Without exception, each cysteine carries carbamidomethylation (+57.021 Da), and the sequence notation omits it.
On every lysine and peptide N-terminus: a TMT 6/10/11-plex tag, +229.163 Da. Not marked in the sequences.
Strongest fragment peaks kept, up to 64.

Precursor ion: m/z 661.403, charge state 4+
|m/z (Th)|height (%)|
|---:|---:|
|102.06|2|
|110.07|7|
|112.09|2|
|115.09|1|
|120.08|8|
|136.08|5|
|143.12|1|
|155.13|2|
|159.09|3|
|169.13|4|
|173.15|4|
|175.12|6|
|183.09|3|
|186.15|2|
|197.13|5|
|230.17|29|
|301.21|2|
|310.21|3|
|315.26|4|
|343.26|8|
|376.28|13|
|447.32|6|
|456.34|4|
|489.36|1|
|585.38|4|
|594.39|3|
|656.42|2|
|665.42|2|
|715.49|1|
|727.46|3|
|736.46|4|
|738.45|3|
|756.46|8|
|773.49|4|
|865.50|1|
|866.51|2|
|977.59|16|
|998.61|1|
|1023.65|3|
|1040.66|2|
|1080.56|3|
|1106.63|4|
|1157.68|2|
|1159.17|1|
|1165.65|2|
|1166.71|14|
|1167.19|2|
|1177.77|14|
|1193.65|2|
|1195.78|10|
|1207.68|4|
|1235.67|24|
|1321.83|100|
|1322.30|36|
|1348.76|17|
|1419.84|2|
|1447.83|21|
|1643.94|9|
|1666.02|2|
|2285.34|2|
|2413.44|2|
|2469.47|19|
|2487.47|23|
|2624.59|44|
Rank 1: AGKFDEEIVPVLIP[+15.9949]QRK
How sure: fair, 70%
Precursor neutral mass: 2641.583 Da
Interpreted peaks: 102.06 (E immonium); 112.09 (R-17 immonium); 120.08 (F immonium); 230.17 (intact tag); 301.21 (b1); 310.21 (internal IVP); 376.28 (y1); 715.49 (b3); 773.49 (y4); 977.59 (b5); 1106.63 (b6); 1195.78 (y8); 1207.68 (a7); 1235.67 (b7); 1348.76 (b8); 1419.84 (a9); 1447.83 (b9); 1643.94 (b11); 1666.02 (y12)

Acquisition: Source species: Cupriavidus necator H16. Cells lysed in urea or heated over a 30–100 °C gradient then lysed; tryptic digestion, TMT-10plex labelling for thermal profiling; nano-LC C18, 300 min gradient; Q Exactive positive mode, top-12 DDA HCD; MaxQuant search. Recorded for this sample: strain: H16; material: cells. The proteins had been digested by trypsin. MS/MS acquired on Q Exactive. Fragments with a clear isotope pattern were recalculated as singly charged ions.